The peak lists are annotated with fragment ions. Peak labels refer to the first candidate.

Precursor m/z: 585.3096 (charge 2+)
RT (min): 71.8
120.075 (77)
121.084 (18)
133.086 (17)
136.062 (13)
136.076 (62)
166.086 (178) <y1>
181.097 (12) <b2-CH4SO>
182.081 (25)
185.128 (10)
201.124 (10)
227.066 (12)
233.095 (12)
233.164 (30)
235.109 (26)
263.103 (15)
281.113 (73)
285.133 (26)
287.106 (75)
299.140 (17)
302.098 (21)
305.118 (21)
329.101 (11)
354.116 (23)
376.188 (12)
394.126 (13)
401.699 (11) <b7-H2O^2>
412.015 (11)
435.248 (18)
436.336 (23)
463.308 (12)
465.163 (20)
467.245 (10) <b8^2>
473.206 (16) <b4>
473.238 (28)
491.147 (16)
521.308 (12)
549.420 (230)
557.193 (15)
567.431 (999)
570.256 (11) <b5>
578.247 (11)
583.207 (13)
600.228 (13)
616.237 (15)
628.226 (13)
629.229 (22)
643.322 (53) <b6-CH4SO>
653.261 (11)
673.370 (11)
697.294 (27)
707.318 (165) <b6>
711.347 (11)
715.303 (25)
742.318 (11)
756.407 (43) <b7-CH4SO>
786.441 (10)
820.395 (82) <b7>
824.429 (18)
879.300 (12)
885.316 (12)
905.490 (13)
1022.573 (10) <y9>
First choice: M(ox)PDLPHLLAF - 99%
Chemical formula: C55H84N12O14S; Theoretical neutral mass: 1168.5951 Da; Error: +8.2 ppm; Intensity explained: 21%; Backbone bonds with an ion: 7 of 9; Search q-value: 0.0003; Organism: Homo sapiens; Measured neutral mass: 1168.605 Da

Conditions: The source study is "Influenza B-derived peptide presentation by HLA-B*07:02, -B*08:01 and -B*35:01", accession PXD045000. This one is from Homo sapiens. Conditions of this sample: strain: C1R.B*35:01; material: B-lymphoblastoid cells; genotype: transfected with HLA-B*35:01; treatment: uninfected; extract: HLA class I peptides immunopurified with W6/32 antibody; fraction: pool 1. Digestion enzyme: none used. Spectra were acquired on Q Exactive.